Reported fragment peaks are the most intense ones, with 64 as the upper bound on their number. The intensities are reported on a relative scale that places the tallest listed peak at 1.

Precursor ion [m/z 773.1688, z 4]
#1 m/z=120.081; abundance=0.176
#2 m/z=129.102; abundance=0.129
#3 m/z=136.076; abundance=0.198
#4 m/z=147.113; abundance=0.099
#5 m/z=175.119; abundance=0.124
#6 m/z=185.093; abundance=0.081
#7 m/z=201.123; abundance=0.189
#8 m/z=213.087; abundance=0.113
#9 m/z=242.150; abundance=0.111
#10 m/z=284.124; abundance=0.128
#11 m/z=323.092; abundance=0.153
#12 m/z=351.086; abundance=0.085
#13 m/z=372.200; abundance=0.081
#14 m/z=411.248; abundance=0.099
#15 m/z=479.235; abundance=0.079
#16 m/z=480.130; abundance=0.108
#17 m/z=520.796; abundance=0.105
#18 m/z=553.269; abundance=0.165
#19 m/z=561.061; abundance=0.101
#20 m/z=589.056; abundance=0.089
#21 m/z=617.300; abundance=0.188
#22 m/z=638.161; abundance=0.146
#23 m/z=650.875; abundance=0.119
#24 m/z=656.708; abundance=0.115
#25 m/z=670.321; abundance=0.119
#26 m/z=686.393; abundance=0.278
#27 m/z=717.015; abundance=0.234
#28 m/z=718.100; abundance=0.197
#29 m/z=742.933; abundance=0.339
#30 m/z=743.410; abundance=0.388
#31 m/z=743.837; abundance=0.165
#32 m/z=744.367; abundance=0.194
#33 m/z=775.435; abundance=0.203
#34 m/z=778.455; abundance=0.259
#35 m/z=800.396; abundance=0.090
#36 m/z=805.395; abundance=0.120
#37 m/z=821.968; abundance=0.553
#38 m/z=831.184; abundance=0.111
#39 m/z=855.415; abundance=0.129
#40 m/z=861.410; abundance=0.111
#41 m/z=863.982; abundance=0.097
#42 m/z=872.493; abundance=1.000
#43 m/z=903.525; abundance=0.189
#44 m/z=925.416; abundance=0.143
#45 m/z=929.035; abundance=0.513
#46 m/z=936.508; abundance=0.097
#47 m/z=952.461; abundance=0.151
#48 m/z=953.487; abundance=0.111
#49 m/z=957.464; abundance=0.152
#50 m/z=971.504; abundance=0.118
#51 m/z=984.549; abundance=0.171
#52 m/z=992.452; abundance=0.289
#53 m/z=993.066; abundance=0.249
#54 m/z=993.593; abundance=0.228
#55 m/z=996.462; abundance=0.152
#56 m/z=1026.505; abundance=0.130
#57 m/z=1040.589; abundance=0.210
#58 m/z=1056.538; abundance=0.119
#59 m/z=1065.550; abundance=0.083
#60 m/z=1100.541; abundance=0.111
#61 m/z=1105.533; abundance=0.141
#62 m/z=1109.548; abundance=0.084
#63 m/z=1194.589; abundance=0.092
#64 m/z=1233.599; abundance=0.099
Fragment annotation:
* 175.119 = y1
* 411.248 = y3
* 775.435 = y6
* 903.525 = y7
* 1040.589 = y8
* 520.796 = y8(2+)
* 650.875 = y10(2+)
* 686.393 = y11(2+)
* 742.933 = y12(2+)
* 778.455 = y13(2+)
* 821.968 = y14(2+)
* 872.493 = y15(2+)
* 929.035 = y16(2+)
* 993.066 = y17(2+)
* 213.087 = b2
* 284.124 = b3
* 861.410 = b8
* 992.452 = b9
* 1105.533 = b10
* 553.269 = b10(2+)
* 1233.599 = b11
* 617.300 = b11(2+)
* 863.982 = y15-NH3(2+)
* 984.549 = y17-NH3(2+)
* 185.093 = a2
* 242.150 = internal-LQ
* 479.235 = internal-SFML
* 120.081 = Imm-F
Possible sequences:
1. DPATNKSFMLQLTSAIAFLHKNHIVHR | 99%
Formula: C139H221N41O37S
Calculated mass: 3088.6393 Da
Intensity explained: 55%
Measured neutral mass: 3088.646 Da
Order taken from the database: D1-P2, T4-F8, F18-L19, N22-I24, V25-H26

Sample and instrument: Derived from Homo sapiens. For these spectra the fragmentation method was HCD.